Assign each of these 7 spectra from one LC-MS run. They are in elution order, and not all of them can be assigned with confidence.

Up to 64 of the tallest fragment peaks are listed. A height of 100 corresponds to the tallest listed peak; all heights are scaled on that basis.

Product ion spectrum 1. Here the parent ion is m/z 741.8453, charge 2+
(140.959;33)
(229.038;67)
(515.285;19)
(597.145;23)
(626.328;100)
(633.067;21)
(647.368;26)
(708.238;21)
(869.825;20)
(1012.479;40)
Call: VGGEGAEEQPPGAER
Estimated confidence: 0.60
Peak annotations:
ion	m/z
y6	626.328
y9	1012.479

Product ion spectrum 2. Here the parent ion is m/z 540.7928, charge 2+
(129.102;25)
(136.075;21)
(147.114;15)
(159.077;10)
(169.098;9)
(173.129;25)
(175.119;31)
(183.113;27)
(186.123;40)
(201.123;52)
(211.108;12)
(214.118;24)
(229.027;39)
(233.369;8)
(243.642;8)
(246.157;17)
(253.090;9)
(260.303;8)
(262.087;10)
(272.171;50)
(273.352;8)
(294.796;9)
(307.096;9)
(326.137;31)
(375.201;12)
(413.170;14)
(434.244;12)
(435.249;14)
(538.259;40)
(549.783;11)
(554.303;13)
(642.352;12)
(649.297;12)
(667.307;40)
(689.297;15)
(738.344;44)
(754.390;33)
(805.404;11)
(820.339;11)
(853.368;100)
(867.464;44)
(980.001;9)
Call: NVIAEHEIR
Estimated confidence: 0.60
Peak annotations:
ion	m/z
y1	175.119
y4	554.303
y6	754.390
y7	867.464
y7^2	434.244
b2	214.118
a2	186.123

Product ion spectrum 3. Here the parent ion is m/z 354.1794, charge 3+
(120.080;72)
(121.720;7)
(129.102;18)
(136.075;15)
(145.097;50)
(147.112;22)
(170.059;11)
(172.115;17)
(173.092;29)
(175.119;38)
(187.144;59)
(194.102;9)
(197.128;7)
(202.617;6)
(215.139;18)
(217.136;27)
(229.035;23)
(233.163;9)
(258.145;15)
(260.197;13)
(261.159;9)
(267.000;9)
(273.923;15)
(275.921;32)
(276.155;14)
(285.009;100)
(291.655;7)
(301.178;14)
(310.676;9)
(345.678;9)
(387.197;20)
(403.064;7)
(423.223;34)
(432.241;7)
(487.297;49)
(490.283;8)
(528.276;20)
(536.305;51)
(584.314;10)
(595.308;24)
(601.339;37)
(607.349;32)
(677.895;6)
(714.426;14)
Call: unassigned

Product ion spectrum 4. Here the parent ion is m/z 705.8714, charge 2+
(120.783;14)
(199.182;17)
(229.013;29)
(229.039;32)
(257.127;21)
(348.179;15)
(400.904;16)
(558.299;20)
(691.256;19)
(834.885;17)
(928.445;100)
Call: LLQQPGTDTPQGR
Estimated confidence: 0.60
Peak annotations:
ion	m/z
y5	558.299
y9	928.445
a2	199.182
QQ internal	257.127

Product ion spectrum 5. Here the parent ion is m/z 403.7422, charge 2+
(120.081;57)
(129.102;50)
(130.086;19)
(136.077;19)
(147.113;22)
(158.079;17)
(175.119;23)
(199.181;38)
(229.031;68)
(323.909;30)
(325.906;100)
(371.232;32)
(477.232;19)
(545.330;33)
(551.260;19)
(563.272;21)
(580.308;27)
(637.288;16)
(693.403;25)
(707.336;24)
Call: unidentified

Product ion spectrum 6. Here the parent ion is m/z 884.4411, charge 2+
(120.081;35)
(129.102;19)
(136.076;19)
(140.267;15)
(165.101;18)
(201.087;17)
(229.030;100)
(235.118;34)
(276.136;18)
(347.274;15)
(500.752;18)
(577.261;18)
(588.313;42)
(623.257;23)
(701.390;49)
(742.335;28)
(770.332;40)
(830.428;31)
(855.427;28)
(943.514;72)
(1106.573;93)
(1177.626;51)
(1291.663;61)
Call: EAFQNAYLELGGLGER selected as M+1
Estimated confidence: 0.90
Modifications: none; Backbone bonds with an ion: 8 of 15; Order not shown by the fragments: E1-A2, F3-Q4, G11-R16
Peak annotations:
ion	m/z
y6	588.313
y7	701.390
y8	830.428
y9	943.514
y10	1106.573
y11	1177.626
y12	1291.663
b2	201.087
Imm-F	120.081
Imm-Y	136.076

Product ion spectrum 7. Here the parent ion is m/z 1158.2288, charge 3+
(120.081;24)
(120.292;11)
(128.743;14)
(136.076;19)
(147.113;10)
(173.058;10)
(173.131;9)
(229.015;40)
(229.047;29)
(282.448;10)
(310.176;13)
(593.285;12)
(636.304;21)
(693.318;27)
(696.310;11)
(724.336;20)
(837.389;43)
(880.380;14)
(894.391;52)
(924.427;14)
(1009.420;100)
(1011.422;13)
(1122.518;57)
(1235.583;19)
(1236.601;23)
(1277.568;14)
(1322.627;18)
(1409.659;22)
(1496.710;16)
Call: unassigned

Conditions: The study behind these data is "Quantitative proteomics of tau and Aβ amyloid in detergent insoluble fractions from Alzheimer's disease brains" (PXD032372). The analysed material came from Homo sapiens. Conditions of this sample: material: frontal cortex; clinical group: Alzheimer's disease. For digestion, trypsin was used. Precursors were fragmented using HCD; instrument: Orbitrap Eclipse.